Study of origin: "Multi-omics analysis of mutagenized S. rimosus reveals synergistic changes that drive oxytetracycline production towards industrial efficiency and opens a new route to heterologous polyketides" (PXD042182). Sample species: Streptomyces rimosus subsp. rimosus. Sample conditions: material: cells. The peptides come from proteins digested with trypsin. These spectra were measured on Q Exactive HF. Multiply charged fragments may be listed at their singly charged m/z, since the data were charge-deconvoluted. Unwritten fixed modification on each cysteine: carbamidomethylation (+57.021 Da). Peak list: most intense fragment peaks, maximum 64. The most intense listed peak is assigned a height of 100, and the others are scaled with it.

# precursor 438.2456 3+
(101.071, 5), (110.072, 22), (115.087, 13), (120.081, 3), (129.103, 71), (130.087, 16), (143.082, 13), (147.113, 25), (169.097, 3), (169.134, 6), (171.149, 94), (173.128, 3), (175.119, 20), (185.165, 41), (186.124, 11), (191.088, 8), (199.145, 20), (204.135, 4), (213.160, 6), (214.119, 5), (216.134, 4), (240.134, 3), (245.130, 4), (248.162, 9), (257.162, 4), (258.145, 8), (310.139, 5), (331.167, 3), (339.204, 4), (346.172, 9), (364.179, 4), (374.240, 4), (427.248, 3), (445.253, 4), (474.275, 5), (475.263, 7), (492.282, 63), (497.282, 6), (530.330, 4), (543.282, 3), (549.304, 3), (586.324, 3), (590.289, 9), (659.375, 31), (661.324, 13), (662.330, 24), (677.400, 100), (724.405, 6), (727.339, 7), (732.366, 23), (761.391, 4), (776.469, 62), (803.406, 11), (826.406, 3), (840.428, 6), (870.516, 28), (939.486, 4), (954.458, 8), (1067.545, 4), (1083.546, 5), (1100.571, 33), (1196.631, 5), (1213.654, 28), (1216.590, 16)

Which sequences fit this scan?
VLDDKRPDVQK
Probability correct: 0.99
Alternative assignments: none

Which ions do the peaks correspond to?
129.103 y(1)-H2O, 185.165 a(2), 1100.571 y(9), 870.516 y(7), 1213.654 y(10), 147.113 y(1), 130.087 y(1)-NH3, 258.145 y(2)-NH3, 497.282 int(DKRP), 213.160 b(2), 724.405 y(6)-H2O, 1083.546 y(9)-NH3, 1196.631 y(10)-NH3, 101.071 Q immonium, 374.240 y(3), 257.162 y(2)-H2O, 939.486 b(8), 586.324 y(5), 427.248 y(7)-NH3²⁺